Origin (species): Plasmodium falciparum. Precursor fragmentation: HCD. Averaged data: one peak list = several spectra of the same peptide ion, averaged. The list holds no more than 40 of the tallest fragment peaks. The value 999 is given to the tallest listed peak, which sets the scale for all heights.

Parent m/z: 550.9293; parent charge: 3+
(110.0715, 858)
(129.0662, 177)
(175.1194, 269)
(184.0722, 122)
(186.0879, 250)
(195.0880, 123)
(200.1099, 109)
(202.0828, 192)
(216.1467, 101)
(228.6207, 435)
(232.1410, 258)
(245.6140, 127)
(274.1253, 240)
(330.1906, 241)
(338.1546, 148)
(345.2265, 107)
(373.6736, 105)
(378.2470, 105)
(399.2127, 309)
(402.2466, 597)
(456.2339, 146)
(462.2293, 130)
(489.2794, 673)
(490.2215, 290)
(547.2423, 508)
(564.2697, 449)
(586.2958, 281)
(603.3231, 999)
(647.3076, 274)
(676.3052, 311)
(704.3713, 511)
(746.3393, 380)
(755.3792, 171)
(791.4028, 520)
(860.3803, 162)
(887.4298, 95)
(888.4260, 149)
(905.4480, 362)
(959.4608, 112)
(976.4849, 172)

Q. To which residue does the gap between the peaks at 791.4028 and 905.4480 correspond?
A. The separation is 114.0452, consistent with asparagine (N) at residue mass 114.0429.

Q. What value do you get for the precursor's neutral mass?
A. Result 1649.766 Da; calc: (m/z − 1.00728) × 3.

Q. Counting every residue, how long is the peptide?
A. Length: 15 residues.

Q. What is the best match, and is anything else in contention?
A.
1) [iTRAQ4plex]-ANC[Carbamidomethyl]GQANSTNSGLGR (high)

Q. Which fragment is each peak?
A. 175.1194 -> y1+ +R | 232.1410 -> y2+ +G | 345.2265 -> y3+ +L | 402.2466 -> y4+ +G | 489.2794 -> y5+ +S | 603.3231 -> y6+ +N | 704.3713 -> y7+ +T | 791.4028 -> y8+ +S | 905.4480 -> y9+ +N | 976.4849 -> y10+ +A | 216.1467 -> b1+ +[iTRAQ4plex]-A | 330.1906 -> b2+ +N | 490.2215 -> b3+ +C[Carbamidomethyl] | 547.2423 -> b4+ +G | 746.3393 -> b6+ +QA | 860.3803 -> b7+ +N | 586.2958 -> y6-NH3+ | 887.4298 -> y9-H2O+ | 888.4260 -> y9-NH3+ | 959.4608 -> y10-NH3+ | 462.2293 -> a3+ | 184.0722 -> int. NS-H2O | 186.0879 -> int. GQ | 202.0828 -> int. NS

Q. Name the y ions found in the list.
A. y1, y2, y3, y4, y5, y6, y7, y8, y9 and y10.